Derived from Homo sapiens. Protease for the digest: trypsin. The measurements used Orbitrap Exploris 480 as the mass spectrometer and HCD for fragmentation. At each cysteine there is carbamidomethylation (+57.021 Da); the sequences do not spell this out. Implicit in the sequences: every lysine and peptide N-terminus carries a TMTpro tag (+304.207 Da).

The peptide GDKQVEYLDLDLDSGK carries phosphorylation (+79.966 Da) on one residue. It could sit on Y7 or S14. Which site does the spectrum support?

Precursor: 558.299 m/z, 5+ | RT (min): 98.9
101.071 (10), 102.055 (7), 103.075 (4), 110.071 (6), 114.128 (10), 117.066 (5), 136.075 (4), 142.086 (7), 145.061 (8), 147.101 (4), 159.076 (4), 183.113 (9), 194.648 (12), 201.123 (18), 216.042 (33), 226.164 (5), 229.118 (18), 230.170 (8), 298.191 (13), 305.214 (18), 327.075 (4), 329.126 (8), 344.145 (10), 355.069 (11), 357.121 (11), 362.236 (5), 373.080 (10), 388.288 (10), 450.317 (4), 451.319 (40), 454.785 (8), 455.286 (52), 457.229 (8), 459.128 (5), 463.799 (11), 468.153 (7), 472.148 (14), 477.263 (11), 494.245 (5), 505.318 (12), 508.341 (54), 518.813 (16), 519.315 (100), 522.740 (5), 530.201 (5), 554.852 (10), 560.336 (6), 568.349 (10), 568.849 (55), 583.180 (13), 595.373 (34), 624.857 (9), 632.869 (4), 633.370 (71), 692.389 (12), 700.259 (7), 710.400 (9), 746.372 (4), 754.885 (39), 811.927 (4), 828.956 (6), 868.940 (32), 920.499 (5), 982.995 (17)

The answer is Y7, corresponding to GDKQVEY[Phospho]LDLDLDSGK. The assignment to Y7 agrees with y3 at 595.373, b7^2 at 754.885 and b9^2 at 868.940, while the assignment to S14 does not.

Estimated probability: 99%
Fragment matches:
- immonium Q, 101.071
- immonium E, 102.055
- int SG-28, 117.066
- immonium Y, 136.075
- int SG, 145.061
- int VE-28, 201.123
- immonium Y(ph), 216.042
- y1^2, 226.164
- int VE, 229.118
- y3^2, 298.191
- tag ion, 305.214
- int Y[Phospho]L-28, 329.126
- int DLD, 344.145
- int EY[Phospho]-18, 355.069
- int Y[Phospho]L, 357.121
- b1, 362.236
- int EY[Phospho], 373.080
- y1, 451.319
- b3^2, 455.286
- int LDLD, 457.229
- int VEY[Phospho], 472.148
- b2, 477.263
- y2, 508.341
- b4^2, 519.315
- b5-17^2, 560.336
- b5^2, 568.849
- y3, 595.373
- b6-17^2, 624.857
- b6^2, 633.370
- y4-18, 692.389
- y4, 710.400
- b7-17^2, 746.372
- b7^2, 754.885
- b9^2, 868.940
- y6-18, 920.499
- b11^2, 982.995